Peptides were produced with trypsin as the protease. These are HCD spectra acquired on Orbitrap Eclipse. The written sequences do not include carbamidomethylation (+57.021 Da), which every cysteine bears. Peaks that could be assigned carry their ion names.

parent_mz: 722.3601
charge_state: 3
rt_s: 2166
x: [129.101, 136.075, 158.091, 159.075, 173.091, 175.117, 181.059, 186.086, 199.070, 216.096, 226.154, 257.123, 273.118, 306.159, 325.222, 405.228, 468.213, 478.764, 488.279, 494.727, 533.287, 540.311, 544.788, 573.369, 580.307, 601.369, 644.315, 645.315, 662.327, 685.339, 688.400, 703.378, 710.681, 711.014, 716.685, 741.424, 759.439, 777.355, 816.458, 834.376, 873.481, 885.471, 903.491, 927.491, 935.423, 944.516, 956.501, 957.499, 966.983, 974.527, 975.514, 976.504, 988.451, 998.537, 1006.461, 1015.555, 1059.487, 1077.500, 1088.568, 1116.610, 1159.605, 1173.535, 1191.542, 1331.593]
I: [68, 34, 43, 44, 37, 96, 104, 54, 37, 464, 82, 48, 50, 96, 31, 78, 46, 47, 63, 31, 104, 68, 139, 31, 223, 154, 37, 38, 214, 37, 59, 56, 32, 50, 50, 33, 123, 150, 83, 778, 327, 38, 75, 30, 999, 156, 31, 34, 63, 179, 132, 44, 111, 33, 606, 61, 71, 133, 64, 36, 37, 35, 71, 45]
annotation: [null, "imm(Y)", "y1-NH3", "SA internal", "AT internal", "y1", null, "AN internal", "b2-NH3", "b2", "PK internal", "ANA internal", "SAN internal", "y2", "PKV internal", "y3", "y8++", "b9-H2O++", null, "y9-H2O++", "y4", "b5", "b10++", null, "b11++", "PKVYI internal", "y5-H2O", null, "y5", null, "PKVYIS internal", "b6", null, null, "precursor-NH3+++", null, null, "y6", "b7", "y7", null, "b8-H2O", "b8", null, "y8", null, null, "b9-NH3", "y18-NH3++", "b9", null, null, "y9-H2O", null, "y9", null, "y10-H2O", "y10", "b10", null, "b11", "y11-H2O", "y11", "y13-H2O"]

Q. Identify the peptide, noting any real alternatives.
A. SQPKVYISANAATGDEQVMR
Confidence: 99%